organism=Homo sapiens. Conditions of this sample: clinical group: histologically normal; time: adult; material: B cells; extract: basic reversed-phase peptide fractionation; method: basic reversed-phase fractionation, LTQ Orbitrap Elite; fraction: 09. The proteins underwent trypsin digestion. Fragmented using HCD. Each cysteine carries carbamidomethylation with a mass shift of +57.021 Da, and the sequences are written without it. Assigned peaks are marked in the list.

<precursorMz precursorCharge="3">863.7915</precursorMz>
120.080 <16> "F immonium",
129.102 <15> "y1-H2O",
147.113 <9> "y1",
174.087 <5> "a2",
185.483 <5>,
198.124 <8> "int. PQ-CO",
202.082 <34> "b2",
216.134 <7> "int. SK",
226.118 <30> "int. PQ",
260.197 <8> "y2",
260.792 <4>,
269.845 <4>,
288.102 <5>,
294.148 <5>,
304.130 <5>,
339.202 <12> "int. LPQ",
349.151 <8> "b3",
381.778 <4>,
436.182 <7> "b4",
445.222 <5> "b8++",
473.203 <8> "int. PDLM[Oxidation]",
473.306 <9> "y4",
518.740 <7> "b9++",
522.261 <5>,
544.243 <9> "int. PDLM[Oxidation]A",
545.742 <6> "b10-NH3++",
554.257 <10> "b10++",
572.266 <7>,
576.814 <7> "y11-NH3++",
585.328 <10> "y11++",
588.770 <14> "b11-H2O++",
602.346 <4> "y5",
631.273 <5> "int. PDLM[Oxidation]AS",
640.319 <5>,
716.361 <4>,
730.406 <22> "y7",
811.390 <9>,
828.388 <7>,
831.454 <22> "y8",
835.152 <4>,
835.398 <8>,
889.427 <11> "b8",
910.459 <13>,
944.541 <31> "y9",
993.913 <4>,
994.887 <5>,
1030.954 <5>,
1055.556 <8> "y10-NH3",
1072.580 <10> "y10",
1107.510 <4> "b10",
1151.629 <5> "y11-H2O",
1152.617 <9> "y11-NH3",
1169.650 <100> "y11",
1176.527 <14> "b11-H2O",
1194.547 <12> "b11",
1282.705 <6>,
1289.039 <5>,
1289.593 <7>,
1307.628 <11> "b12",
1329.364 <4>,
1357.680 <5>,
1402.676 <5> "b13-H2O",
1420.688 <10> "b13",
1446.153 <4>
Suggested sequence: SNFSKPDLM[Oxidation]ASLLPQLTGAENVLK - firm, 99%
Calculated monoisotopic mass: 2588.3520 Da
Protein: Nck-associated protein 1-like (NCKAP1L, P55160)